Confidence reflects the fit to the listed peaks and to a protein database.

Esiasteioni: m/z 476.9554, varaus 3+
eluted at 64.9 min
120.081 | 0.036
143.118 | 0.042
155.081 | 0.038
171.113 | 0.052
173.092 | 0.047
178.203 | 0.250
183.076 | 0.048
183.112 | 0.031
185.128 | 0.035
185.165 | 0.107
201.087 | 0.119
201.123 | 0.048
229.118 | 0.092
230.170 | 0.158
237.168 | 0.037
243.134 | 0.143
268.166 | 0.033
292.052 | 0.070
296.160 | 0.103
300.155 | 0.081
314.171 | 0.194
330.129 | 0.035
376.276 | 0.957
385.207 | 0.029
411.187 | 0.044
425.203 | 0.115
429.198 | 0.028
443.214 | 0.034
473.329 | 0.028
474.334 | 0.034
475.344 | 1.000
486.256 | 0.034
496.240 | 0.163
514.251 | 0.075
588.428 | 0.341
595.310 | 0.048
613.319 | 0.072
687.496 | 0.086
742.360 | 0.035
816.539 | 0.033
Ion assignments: y(1) +K(tmt) 376.276 | y(2) +V 475.344 | y(3) +L 588.428 | y(4) +V 687.496 | y(5) +E 816.539 | b(2) +EA 201.087 | b(3) +L 314.171 | b(4) +E 443.214 | b(5) +A 514.251 | b(6) +V 613.319 | b(7) +E 742.360 | b(2)-H2O 183.076 | b(3)-H2O 296.160 | b(4)-H2O 425.203 | b(5)-H2O 496.240 | b(6)-H2O 595.310 | a(2) 173.092 | a(5) 486.256 | int AV-CO 143.118 | int AV 171.113 | int AL 185.128 | int VE-CO 201.123 | int VE 229.118 | int LE 243.134 | int EAV 300.155 | int ALEA 385.207 | int EAVE 429.198 | tag ion 230.170
Proposed peptide: EALEAVEVLVK(tmt)
Probability: 99%
Modifications: a TMT 6/10/11-plex tag on K11
Monoisotopic mass: 1427.8438 Da
Precursor error: +0.4 ppm
Explained intensity: 85%
Backbone bonds with an ion: 9 of 10
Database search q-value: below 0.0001
Neutral mass: 1427.844 Da
Stretches of unproven order: E1-A2

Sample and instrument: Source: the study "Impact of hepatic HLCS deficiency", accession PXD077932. The biological source of the sample is Mus musculus. Conditions of this sample: run type: fraction series; material: liver; genotype: Hlcs floxed; time: 24 h fasted; tmt mix: eGFP-injected control and iCre-injected Hlcs liver knockout; fraction: 20. For digestion, trypsin was used. MS/MS on Orbitrap Fusion Lumos, fragmentation by HCD.